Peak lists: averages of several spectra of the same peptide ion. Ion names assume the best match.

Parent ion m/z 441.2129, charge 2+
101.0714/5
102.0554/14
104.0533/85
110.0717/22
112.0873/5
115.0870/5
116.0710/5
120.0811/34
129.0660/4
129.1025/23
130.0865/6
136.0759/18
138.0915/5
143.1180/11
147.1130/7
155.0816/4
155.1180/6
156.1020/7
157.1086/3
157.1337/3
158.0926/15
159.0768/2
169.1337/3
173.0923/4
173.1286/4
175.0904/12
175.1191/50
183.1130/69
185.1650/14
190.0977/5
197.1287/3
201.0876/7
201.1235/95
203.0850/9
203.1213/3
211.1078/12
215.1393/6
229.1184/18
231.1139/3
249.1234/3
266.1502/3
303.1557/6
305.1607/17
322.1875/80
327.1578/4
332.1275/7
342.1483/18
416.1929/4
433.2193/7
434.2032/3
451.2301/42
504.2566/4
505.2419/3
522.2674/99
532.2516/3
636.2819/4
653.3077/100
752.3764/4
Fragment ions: 102.0554 a1; 104.0533 M immonium; 112.0873 R-NH3 immonium; 120.0811 F immonium; 157.1086 y1-H2O; 158.0926 y1-NH3; 173.0923 internal-AE-CO; 175.0904 internal-MA-CO; 175.1191 y1; 201.0876 internal-AE; 201.1235 a2; 203.0850 internal-MA; 203.1213 internal-VM-CO; 211.1078 b2-H2O; 229.1184 b2; 231.1139 internal-VM; 305.1607 y2-NH3; 322.1875 y2; 327.1578 y5^2; 332.1275 internal-MAE; 342.1483 b3-H2O; 433.2193 y3-H2O; 434.2032 y3-NH3; 451.2301 y3; 504.2566 y4-H2O; 505.2419 y4-NH3; 522.2674 y4; 636.2819 y5-NH3; 653.3077 y5; 752.3764 y6
Best hit: EVMAEFR
Est. probability: 0.99
Mods: none | Chemical formula: C38H60N10O12S | Order not shown by the fragments: none

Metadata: The analysed material came from Escherichia coli. Spectra were acquired by HCD fragmentation.